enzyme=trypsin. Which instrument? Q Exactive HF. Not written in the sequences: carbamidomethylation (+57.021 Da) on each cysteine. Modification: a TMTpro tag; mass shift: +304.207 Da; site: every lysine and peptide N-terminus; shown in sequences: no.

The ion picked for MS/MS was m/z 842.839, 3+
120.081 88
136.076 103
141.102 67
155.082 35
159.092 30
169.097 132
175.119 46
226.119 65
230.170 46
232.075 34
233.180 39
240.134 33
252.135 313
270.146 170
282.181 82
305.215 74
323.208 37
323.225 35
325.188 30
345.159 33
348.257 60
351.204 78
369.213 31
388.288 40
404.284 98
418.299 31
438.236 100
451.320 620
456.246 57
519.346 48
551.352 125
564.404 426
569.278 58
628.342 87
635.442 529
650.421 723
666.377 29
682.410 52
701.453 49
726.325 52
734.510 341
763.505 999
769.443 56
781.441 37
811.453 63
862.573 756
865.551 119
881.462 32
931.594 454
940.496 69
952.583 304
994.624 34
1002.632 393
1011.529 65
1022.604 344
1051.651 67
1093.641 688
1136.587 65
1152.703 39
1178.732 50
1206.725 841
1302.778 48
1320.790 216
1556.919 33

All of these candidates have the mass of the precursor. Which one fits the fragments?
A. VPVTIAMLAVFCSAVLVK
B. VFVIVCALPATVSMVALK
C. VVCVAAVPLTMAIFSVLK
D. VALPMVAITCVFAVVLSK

The peptide is VFVIVCALPATVSMVALK (B).

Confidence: 99%
Ion assignments:
763.51 b(4)
1206.73 b(8)
862.57 b(5)
650.42 b(3)
1093.64 b(7)
451.32 y(1)
635.44 y(3)
564.40 y(2)
1022.60 b(6)
734.51 y(4)
252.14 PAT-H2O internal
952.58 y(6)
1320.79 y(10)
270.15 PAT internal
169.10 PA internal
551.35 b(2)
865.55 y(5)
404.28 b(1)
120.08 immonium F
282.18 ALP internal
305.22 whole tag
141.10 PA-CO internal
1051.65 y(7)
456.25 PATVS internal
1178.73 a(8)
1302.78 y(10)-H2O
1152.70 y(8)
232.08 CA internal
1556.92 b(12)-H2O
345.16 CAL internal
369.21 PATV internal